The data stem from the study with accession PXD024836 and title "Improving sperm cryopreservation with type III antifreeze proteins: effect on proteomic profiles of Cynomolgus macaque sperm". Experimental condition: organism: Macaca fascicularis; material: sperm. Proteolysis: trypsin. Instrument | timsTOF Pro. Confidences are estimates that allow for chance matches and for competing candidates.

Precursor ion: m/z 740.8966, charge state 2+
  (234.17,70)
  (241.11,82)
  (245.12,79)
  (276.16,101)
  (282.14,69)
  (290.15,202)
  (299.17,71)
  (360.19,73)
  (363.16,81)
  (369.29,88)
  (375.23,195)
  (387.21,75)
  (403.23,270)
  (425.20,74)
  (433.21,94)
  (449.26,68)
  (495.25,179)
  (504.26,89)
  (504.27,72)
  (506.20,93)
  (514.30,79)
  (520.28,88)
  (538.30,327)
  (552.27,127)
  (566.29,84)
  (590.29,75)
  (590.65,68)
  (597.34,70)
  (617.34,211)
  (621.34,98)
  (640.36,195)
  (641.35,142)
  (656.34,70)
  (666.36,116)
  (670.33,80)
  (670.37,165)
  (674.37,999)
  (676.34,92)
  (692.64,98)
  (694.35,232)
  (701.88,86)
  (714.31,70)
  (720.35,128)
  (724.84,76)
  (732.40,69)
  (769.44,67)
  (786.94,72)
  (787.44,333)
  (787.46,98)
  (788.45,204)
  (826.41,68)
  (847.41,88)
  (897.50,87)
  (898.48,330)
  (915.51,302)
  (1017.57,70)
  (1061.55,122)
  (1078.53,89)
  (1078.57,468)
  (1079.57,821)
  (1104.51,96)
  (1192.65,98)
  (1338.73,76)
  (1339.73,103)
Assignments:
mz,ion
276.16,y2 +EK
504.26,y4 +LD
617.34,y5 +L
674.37,y6 +G
787.46,y7 +I
915.51,y8 +Q
1078.57,y9 +Y
1338.73,y11 +FL
290.15,b3 +AAF
403.23,b4 +L
566.29,b5 +Y
694.35,b6 +Q
656.34,y6-18
769.44,y7-18
897.50,y8-18
898.48,y8-17
449.26,y8-18^2
1061.55,y9-17
676.34,b6-18
538.30,a5
666.36,a6
732.40,p-17^2
299.17,internal QIG
1339.73,y11+i
Best hit: AAFLYQIGLLDEK
P(correct): 0.99
Elemental formula: C70H109N15O20
Intensity explained: 49%
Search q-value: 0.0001
Observed mass: 1479.779 Da
Stretches of unproven order: L10-D11, E12-K13